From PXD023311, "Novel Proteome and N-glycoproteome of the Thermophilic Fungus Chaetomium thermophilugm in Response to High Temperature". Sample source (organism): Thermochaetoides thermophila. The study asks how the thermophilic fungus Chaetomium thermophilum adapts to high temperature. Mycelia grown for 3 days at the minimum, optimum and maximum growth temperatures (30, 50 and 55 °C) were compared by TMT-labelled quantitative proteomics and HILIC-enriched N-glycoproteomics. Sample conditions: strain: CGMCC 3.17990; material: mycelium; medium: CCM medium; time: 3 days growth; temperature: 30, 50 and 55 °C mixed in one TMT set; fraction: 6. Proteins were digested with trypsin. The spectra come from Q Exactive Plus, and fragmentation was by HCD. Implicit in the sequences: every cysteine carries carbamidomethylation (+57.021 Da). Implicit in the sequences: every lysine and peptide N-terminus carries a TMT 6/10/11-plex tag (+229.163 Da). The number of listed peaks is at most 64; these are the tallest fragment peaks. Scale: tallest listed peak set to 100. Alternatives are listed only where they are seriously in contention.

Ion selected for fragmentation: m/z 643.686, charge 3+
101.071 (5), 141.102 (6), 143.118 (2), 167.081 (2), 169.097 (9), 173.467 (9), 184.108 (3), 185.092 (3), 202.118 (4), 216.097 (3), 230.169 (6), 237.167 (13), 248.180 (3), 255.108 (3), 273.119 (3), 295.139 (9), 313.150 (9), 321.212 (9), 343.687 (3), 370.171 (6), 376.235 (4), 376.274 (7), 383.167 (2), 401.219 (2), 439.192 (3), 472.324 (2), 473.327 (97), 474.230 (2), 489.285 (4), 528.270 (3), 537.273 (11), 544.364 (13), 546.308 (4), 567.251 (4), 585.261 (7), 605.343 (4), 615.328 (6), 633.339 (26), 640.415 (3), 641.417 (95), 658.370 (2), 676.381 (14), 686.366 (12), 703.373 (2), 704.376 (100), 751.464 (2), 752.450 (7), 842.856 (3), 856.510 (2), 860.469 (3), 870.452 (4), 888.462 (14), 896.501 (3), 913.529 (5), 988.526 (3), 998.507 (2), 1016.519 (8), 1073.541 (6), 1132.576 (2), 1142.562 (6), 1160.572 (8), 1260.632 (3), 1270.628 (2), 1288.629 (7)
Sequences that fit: {"TASGSAPSQGSQPAPK": "secure, 99%"}
Formula: C76[13C]8H139N21[15N]2O28
From protein: Uncharacterized protein (CTHT_0062390, G0SE46)
Organism: Chaetomium thermophilum
Measured neutral mass: 1928.036 Da
Peak labels:
376.27 y1 +K
473.33 y2 +P
237.17 y2++
544.36 y3 +A
641.42 y4 +P
321.21 y4++
856.51 y6 +SQ
913.53 y7 +G
489.29 b3 +TAS
546.31 b4 +G
633.34 b5 +S
704.38 b6 +A
888.46 b8 +PS
1016.52 b9 +Q
1073.54 b10 +G
1160.57 b11 +S
1288.63 b12 +Q
752.45 y5-NH3
896.50 y7-NH3
615.33 b5-H2O
686.37 b6-H2O
870.45 b8-H2O
998.51 b9-H2O
1142.56 b11-H2O
1270.63 b12-H2O
605.34 a5
676.38 a6
860.47 a8
988.53 a9
1132.58 a11
1260.63 a12
141.10 internal AP-CO
167.08 internal PS-H2O
169.10 internal AP
185.09 internal PS
216.10 internal SQ
255.11 internal SQG-H2O
273.12 internal SQG
295.14 internal PSQ-H2O
313.15 internal PSQ
370.17 internal PSQG
585.26 internal PSQGSQ
101.07 imm Q
230.17 intact tag